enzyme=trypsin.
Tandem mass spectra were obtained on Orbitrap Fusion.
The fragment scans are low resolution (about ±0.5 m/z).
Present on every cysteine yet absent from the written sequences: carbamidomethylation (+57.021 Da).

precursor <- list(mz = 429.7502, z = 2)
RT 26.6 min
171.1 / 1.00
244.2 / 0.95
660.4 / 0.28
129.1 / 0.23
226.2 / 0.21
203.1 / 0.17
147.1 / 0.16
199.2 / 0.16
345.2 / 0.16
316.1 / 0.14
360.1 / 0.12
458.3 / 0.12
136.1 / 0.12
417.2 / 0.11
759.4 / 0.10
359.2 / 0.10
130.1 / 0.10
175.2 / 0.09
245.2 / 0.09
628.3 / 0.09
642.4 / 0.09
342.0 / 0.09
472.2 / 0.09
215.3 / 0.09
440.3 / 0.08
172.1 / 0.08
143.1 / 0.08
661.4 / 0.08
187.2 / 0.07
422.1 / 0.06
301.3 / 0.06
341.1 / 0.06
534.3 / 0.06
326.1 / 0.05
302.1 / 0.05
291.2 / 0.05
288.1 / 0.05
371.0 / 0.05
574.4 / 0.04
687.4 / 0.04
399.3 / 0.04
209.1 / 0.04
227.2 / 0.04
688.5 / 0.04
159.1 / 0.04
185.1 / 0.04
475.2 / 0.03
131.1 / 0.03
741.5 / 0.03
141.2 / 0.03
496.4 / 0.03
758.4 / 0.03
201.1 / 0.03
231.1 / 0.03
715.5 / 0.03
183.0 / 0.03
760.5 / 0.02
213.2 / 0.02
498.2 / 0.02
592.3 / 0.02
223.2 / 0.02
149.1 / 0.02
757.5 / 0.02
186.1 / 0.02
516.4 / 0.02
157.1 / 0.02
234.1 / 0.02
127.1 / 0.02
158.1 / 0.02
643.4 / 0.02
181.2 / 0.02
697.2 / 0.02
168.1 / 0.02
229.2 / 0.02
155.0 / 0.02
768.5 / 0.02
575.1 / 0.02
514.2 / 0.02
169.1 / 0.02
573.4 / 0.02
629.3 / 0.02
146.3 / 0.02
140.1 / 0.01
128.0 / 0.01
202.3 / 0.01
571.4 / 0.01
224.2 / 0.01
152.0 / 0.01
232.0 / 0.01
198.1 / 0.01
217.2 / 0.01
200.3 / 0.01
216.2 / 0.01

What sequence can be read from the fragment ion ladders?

With a charge of 2+, the precursor at m/z 429.7502 amounts to 857.486 Da as a neutral molecule.

y ions, from the C-terminus, starting at water plus a proton (19.018):
y1 147.1: +128.1 = K/Q
y2 244.2: +97.1 = P
y3 345.2: +101.0 = T
y4 458.3: +113.1 = L/I
y6 660.4: +202.1 = a gap, perhaps A + M, or D + S, or T + T
y7 759.4: +99.0 = V
Last y ion to whole peptide (MH+): 99.1 = V

The steps fix VV[202.1]LTP(K/Q), where a mass stands for residues that they leave open. L stands for leucine or isoleucine, which have the same mass.

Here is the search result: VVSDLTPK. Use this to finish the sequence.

The gap of 202.1 is SD, calculated 202.059.
Whole peptide: calculated 857.486 Da, measured 857.486.

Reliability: confident
Fragment assignments: 147.1 -> y1 | 244.2 -> y2 | 345.2 -> y3 | 458.3 -> y4 | 660.4 -> y6 | 759.4 -> y7 | 199.2 -> b2 | 129.1 -> y1-H2O | 226.2 -> y2-H2O | 440.3 -> y4-H2O | 642.4 -> y6-H2O | 181.2 -> b2-H2O | 171.1 -> a2 | 661.4 -> y6 iso1 | 760.5 -> y7 iso1